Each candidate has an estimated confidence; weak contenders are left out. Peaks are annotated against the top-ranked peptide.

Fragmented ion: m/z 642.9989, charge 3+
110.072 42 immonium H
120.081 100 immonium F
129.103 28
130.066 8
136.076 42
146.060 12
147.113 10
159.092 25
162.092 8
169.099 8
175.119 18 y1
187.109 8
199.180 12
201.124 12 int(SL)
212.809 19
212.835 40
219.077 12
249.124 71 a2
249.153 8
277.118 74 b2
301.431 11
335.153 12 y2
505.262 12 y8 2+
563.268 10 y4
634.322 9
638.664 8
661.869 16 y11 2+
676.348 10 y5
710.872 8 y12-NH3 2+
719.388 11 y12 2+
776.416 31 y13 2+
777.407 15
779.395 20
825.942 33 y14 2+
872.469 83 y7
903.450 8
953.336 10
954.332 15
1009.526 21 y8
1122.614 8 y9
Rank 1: FEVNN[+0.9840]SLLHPVIVEC[+57.0215]R - 0.85; else FEVN[+0.9840]NSLLHPVIVEC[+57.0215]R - 0.10
Same sequence; the site is what is uncertain.
Chemical formula: C85H135N23O26S
Precursor mass error: +4.1 ppm
Cleavages seen: 11 of 15
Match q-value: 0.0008
Source protein: Xaa-Pro dipeptidase (pepd, Q7SXT5)
Location: 170-185
Order taken from the database: F1-E2, S6-L7, P10-V11, V13-E14

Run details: The sample was sourced from Danio rerio. Sample conditions: material: gastrointestinal tract. For digestion, trypsin was used. Fragment spectra were generated by HCD and measured on Q Exactive HF.